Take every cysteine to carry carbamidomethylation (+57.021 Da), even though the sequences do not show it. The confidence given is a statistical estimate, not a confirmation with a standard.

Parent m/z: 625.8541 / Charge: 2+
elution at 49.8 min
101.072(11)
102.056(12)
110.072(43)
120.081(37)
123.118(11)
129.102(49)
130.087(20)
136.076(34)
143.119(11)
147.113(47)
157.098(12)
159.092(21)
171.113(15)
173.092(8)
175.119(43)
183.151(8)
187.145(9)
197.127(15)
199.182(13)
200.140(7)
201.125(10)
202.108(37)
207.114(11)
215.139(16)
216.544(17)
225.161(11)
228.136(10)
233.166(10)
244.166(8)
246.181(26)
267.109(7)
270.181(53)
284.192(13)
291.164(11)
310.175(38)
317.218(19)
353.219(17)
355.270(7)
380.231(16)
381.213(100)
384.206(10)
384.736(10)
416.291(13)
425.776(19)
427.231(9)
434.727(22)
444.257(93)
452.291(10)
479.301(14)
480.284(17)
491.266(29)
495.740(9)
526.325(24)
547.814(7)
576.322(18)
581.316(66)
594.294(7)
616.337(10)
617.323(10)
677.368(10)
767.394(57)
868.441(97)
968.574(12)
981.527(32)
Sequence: VGIITWHPTAR (99%)
Mods: none
Calculated monoisotopic mass: 1249.6931 Da
Precursor error: +0.4 ppm
Explained intensity: 51%
Protein match: Coronin-1B (Coro1b, Q9WUM3)
Residues: 135-145
Observed mass: 1249.694 Da
Order not shown by the fragments: P8-A10
Ion assignments:
110.07: Imm-H
129.10: a2
143.12: internal GI-CO
157.10: b2
159.09: Imm-W
171.11: internal GI
173.09: internal TA
175.12: y1
187.15: internal IT-CO
197.13: internal IT-H2O
215.14: internal IT
270.18: b3
291.16: y5 2+
384.21: y6 2+
427.23: y4-NH3
434.73: y7 2+
444.26: y4
491.27: y8 2+
547.81: y9 2+
576.32: y10 2+
581.32: y5
767.39: y6
868.44: y7
981.53: y8

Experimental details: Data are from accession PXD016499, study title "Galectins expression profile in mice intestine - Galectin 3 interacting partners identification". Organism(s): Mus musculus. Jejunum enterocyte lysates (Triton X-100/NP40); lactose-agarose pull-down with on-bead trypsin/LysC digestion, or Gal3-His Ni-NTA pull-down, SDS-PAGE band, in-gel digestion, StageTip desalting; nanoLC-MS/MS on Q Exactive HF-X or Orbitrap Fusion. Recorded for this sample: strain: C57BL/6; material: jejunum enterocytes. Proteins were proteolysed with trypsin. Fragmentation = HCD.